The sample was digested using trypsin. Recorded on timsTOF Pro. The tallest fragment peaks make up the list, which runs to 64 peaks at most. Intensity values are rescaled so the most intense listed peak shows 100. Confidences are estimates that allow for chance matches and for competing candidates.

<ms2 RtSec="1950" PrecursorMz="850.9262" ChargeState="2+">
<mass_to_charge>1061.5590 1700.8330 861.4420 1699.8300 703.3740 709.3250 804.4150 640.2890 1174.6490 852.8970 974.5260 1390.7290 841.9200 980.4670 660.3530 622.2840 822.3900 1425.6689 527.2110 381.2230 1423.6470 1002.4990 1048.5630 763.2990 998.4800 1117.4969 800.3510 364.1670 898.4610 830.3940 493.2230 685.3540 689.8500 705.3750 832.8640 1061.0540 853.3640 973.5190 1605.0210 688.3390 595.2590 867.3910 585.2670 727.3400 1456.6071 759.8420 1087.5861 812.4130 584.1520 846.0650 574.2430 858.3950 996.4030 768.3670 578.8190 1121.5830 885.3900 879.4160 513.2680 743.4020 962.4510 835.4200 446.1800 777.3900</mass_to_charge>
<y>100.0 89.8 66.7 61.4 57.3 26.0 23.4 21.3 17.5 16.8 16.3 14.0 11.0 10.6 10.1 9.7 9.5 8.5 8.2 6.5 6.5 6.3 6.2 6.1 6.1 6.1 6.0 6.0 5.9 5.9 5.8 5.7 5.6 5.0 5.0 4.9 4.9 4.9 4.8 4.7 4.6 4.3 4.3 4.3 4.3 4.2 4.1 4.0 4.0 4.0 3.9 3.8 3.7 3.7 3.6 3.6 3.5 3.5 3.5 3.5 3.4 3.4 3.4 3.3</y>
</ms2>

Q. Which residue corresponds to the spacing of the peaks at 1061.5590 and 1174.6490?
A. For a gap of 113.0900, the match is leucine or isoleucine (L/I), with residue mass 113.0841.

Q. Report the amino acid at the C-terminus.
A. Lysine (K).

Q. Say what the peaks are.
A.
m/z 527.21: b(4)
m/z 578.82: y(11)-H2O^2+
m/z 622.28: b(5)-H2O
m/z 640.29: b(5)
m/z 703.37: y(6)
m/z 804.42: y(7)
m/z 822.39: b(7)-H2O
m/z 841.92: precursor-H2O^2+
m/z 861.44: y(8)
m/z 879.42: b(8)-H2O
m/z 974.53: y(9)
m/z 980.47: b(9)-H2O
m/z 998.48: b(9)
m/z 1061.56: y(10)
m/z 1174.65: y(11)
m/z 1390.73: y(13)

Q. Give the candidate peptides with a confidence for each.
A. YFSEISLGTPPQSFK (prob. 0.99)

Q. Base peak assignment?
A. At m/z 1061.5590: y(10), corresponding to the last 10 residues (SLGTPPQSFK), charge 1+.